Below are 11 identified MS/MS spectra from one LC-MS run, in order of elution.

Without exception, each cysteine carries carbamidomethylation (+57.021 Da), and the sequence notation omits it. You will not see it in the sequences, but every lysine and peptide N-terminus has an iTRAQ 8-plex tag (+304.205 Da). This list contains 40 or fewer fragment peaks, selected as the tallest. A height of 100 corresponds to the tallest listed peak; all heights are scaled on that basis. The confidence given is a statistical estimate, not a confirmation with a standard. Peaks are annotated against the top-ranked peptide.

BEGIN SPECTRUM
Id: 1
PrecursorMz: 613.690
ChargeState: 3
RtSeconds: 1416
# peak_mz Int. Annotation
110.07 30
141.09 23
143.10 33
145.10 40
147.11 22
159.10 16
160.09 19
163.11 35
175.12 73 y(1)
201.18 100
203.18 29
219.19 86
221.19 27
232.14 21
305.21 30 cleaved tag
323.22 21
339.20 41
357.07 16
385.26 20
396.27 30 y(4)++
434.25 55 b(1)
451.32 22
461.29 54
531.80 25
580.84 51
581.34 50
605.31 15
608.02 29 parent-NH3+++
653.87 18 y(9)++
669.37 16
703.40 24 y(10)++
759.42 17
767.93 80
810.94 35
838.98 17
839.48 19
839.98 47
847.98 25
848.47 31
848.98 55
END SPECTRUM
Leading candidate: EVNSNAEALKR
Certainty: 90%

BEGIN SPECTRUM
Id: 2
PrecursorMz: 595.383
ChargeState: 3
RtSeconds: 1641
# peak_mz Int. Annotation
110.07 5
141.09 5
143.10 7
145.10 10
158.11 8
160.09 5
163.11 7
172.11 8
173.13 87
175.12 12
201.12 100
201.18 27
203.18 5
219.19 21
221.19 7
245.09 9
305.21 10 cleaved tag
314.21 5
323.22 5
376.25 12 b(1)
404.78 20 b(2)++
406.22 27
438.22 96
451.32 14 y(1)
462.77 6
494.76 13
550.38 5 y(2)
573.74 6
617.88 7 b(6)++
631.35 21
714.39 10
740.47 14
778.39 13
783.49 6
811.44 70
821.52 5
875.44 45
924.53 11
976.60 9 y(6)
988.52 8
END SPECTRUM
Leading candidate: AKPSIEVK
Certainty: 90%

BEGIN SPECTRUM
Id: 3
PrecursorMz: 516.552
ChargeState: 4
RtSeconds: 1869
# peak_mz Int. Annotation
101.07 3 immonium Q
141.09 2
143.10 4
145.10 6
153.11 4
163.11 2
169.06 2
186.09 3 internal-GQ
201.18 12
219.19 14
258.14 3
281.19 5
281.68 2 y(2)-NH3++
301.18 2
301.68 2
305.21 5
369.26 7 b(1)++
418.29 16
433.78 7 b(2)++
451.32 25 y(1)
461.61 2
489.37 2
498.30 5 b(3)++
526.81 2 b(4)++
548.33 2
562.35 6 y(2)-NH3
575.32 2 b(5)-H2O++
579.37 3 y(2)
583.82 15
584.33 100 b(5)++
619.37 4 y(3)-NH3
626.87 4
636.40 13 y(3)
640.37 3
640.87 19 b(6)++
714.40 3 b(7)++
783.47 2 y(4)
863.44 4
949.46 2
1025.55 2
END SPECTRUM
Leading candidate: KEEGDIFGQK
Certainty: 99%

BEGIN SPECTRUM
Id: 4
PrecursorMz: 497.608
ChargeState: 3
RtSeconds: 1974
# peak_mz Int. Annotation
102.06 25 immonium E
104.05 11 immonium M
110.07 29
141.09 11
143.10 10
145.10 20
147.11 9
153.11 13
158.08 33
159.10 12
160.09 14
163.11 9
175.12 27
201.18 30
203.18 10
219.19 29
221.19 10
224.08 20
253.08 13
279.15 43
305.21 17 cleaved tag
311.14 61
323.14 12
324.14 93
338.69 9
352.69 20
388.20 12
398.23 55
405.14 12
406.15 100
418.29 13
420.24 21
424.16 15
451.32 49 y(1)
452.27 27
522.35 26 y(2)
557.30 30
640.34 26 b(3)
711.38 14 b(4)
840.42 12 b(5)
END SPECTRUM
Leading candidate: FMGAEEAK
Certainty: 90%

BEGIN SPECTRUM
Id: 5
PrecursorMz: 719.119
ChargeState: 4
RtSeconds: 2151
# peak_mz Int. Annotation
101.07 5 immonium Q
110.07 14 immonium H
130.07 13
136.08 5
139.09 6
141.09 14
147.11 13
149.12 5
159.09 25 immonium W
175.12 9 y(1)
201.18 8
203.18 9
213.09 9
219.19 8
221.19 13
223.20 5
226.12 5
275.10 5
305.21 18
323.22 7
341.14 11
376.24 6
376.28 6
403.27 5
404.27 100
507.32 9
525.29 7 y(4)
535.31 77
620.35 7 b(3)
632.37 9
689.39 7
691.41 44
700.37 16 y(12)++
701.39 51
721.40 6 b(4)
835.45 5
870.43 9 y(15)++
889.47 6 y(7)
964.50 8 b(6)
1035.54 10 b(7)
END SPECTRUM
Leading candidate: TVDTWGAVPQDPNLADQHVHNVR
Certainty: 90%

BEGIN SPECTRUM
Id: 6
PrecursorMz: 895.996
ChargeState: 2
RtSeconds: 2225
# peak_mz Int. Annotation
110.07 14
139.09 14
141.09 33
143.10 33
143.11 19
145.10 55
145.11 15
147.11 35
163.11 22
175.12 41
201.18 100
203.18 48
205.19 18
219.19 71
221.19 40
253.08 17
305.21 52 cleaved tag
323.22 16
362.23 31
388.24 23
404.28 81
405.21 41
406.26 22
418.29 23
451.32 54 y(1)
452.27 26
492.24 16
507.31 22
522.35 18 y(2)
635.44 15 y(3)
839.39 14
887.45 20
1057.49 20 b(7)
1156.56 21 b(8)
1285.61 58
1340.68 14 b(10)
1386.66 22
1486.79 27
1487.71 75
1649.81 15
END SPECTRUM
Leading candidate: FCETSGAVLAK
Certainty: 90%

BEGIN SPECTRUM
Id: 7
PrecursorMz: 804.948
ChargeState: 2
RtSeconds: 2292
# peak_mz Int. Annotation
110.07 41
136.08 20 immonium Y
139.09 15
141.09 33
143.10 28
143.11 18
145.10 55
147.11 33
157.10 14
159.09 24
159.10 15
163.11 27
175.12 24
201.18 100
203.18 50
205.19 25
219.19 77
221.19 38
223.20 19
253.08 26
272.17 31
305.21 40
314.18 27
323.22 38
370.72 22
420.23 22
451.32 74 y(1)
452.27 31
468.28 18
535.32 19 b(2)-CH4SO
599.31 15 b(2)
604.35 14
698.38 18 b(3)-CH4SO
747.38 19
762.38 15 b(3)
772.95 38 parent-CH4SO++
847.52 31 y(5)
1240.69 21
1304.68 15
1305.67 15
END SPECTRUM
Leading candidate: FM[Oxidation]YPEGIK
Certainty: 90%

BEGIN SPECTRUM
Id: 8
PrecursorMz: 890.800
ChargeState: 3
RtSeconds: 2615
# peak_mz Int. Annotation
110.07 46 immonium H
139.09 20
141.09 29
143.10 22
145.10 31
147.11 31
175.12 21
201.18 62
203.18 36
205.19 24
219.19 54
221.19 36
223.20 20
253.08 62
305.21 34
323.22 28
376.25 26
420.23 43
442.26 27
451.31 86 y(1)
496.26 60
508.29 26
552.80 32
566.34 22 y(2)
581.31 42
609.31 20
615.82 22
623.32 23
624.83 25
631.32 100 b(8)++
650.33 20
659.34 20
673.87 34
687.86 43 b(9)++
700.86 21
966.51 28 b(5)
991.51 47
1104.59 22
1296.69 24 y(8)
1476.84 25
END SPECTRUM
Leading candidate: RFGWDTHGLPVEYEIDK
Certainty: 90%

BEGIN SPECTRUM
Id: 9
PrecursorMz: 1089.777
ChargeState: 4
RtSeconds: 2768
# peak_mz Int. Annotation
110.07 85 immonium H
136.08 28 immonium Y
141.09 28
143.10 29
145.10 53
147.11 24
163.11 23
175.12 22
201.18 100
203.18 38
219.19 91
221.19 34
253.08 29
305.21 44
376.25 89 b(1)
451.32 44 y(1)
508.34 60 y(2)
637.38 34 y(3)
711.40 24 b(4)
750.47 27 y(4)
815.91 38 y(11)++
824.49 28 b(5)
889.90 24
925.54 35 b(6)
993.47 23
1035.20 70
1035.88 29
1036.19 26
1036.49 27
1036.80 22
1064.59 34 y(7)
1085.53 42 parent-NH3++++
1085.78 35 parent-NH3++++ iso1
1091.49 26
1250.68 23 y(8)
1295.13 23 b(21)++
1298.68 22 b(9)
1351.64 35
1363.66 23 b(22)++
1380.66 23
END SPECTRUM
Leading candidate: ATSFLTPFEAEGEDGRGQEYVHHNEWGEQLEGK
Certainty: 90%

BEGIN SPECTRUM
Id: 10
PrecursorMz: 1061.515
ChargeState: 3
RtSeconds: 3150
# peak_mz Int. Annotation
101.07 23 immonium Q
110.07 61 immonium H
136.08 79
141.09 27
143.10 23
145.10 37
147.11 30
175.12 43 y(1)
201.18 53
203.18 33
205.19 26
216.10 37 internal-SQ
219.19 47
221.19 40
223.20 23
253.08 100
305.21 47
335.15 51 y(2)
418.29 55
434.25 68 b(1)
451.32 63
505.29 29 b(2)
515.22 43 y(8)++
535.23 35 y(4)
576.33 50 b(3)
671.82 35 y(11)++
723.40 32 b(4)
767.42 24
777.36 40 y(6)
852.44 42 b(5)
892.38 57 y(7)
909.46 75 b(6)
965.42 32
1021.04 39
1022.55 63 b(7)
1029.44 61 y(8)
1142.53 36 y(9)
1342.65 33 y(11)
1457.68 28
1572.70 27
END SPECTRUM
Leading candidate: EAAFEGISQFQVDNSILHDEIAECR
Certainty: 98%

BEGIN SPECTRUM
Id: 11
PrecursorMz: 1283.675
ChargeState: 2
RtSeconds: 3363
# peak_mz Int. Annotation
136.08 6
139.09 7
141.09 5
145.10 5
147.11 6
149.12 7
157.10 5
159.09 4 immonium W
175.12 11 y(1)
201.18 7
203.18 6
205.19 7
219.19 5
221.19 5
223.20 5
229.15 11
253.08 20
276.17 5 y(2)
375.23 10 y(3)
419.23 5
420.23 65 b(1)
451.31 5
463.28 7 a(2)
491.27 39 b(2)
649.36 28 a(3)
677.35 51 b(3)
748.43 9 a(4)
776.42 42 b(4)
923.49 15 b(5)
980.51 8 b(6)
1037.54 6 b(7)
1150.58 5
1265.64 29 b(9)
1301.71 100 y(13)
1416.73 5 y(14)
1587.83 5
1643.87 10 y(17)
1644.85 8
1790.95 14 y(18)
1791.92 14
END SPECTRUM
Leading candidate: DAWVFGGLDPSSGTAALLEVTR
Certainty: 99%

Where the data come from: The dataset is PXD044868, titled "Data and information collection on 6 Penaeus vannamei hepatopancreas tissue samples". Derived from Penaeus vannamei. Hepatopancreas protein extraction, iTRAQ labelling of pooled subgroups (3 per group), LC-MS/MS on a Q Exactive HF. The sample: material: hepatopancreas; treatment: white spot syndrome virus infection; time: 12 h post infection. Protein cleavage by trypsin. Instrument for these spectra: Q Exactive HF.